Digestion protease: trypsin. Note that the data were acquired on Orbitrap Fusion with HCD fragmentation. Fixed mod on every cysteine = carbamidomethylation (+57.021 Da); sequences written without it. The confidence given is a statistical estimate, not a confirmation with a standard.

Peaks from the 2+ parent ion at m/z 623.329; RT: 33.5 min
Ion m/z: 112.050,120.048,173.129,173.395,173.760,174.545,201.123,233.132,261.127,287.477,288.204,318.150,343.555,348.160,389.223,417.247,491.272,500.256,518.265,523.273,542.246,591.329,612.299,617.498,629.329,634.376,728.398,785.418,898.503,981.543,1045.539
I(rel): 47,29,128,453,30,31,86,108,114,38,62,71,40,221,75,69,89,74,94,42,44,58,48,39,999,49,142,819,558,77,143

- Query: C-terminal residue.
  The residue is arginine (R).

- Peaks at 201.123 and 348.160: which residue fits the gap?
  The gap amounts to 147.037; the matching residue is methionine (M) with oxidation at residue mass 147.035.

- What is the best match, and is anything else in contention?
  SLM[Oxidation]LGVPDELR
Confidence: 99%

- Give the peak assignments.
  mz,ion
173.13,a(2)
201.12,b(2)
233.13,int. LM[Oxidation]-CO
261.13,int. LM[Oxidation]
288.20,y(2)
318.15,int. M[Oxidation]LG
348.16,b(3)
417.25,y(3)
491.27,y(9)-CH4SO++
500.26,b(5)-H2O
518.27,b(5)
523.27,y(9)++
591.33,precursor-CH4SO++
612.30,y(5)-NH3
629.33,y(5)
728.40,y(6)
785.42,y(7)
898.50,y(8)
981.54,y(9)-CH4SO
1045.54,y(9)